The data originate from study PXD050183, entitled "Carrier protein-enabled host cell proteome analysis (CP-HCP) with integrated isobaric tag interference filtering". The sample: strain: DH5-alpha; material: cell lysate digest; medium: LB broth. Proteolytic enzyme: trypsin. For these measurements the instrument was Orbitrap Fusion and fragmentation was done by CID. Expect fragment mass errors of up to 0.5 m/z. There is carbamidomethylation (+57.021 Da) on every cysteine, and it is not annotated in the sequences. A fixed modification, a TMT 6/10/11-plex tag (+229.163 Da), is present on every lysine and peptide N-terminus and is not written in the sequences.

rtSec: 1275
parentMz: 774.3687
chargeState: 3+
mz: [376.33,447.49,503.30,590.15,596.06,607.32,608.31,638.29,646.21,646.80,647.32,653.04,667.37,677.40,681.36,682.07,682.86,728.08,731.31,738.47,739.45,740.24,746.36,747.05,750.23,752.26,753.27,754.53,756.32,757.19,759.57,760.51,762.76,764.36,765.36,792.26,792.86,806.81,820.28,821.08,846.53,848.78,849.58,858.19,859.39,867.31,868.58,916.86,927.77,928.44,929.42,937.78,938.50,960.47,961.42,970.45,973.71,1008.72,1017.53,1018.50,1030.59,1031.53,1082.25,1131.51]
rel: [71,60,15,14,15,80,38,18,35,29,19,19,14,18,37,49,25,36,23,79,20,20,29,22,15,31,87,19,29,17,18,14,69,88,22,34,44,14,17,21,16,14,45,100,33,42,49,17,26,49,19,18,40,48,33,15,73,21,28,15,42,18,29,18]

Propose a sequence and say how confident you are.
CLSSSPVGNCYEMCAK
Confidence in the match: almost certain, 99%
Close rivals: none in contention

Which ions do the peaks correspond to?
- 376.33: y1
- 447.49: y2
- 503.30: b2
- 596.06: y7(2+)
- 607.32: y3
- 608.31: y3 iso1
- 646.21: b10(2+)
- 653.04: y8(2+)
- 677.40: b4
- 681.36: y9(2+)
- 728.08: b11(2+)
- 731.31: y10(2+)
- 738.47: y4
- 739.45: y4 iso1
- 746.36: b5-H2O
- 764.36: b5
- 765.36: b5 iso1
- 792.26: b12(2+)
- 858.19: b13(2+)
- 867.31: y5
- 937.78: b14(2+)
- 960.47: b7
- 961.42: b7 iso1
- 973.71: b15(2+)
- 1017.53: b8
- 1018.50: b8 iso1
- 1030.59: y6
- 1031.53: y6 iso1
- 1131.51: b9

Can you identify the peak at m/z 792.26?
The identity of the m/z 792.26 peak is b12(2+): the first 12 residues (CLSSSPVGNCYE), charge 2+.